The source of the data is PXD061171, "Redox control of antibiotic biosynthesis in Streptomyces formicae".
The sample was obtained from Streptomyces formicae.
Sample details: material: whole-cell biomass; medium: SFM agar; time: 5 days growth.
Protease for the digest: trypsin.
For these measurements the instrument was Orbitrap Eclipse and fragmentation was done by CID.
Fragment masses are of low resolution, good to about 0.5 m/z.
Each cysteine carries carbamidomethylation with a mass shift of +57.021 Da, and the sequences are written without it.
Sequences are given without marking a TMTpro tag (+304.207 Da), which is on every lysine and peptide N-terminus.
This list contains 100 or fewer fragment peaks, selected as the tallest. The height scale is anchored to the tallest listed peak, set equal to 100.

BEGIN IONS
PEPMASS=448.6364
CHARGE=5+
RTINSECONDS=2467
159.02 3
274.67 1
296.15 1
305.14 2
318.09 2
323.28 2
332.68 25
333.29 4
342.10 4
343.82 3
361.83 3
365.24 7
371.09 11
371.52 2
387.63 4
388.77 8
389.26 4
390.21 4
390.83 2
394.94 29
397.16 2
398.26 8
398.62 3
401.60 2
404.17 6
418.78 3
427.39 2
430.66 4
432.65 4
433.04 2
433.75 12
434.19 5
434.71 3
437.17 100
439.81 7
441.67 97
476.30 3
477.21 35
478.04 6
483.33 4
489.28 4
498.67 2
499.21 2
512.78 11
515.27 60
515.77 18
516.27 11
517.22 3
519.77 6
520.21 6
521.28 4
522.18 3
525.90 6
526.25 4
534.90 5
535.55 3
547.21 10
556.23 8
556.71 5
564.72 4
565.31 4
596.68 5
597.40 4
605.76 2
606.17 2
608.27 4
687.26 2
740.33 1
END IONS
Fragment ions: y3²⁺ 332.68, y7-H2O³⁺ or b7³⁺ 371.09, y5²⁺ 433.75, b2 477.21, b2 M+1 478.04, b6²⁺ 512.78, y6²⁺ 515.27, b7-H2O²⁺ 547.21
Assignment: GDCHLHSVYSDGKR
ID confidence: almost certain, 99%
Modified residues: only the fixed ones
Chemical formula: C83[13C]14H153N25[15N]4O29S
Precursor error: -0.2 ppm
Explained intensity: 27%
Backbone bonds with an ion: 5 of 13
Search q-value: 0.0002
Protein: Putative secreted protein (KY5_3505, A0A291QAL8)
Protein's organism: Streptomyces formicae
Observed mass: 2238.146 Da